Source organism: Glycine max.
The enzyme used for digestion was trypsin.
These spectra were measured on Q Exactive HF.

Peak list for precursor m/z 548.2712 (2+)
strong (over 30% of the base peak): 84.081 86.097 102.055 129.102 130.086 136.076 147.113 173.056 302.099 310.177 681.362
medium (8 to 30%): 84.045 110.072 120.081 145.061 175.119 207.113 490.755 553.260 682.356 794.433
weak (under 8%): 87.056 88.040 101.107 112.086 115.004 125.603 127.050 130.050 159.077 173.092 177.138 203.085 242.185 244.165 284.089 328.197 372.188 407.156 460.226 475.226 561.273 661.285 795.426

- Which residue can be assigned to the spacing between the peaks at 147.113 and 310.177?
  The observed gap, 163.064, agrees with the residue mass of tyrosine (Y), 163.063.

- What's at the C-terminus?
  Lysine [K].

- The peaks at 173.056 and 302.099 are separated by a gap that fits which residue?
  Gap: 129.043 | Match: glutamate (E) | Residue mass: 129.043

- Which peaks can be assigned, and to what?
  - 147.113: y1 +K
- 310.177: y2 +Y
- 553.260: y4 +NE
- 681.362: y5 +K
- 794.433: y6 +I
- 490.755: y8++ +GE
- 173.056: b2 +DG
- 302.099: b3 +E
- 129.102: y1-H2O
- 130.086: y1-NH3
- 284.089: b3-H2O
- 88.040: a1
- 145.061: a2
- 242.185: internal IK
- 372.188: internal KNE
- 407.156: internal NEY
- 84.045: E-H2O immonium
- 84.081: K-NH3 immonium
- 86.097: L/I immonium
- 87.056: N immonium
- 101.107: K immonium
- 102.055: E immonium
- 136.076: Y immonium

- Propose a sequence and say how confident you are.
  DGEIKNEYK, probability 0.99

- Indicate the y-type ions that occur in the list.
  y1, y2, y4, y5, y6 and y8.

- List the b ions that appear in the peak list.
  b2 and b3.

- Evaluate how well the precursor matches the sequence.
  The calculated value is m/z 548.2695, and the resulting error is +3.1 ppm.

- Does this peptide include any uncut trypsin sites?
  The sequence shows 1: after K5.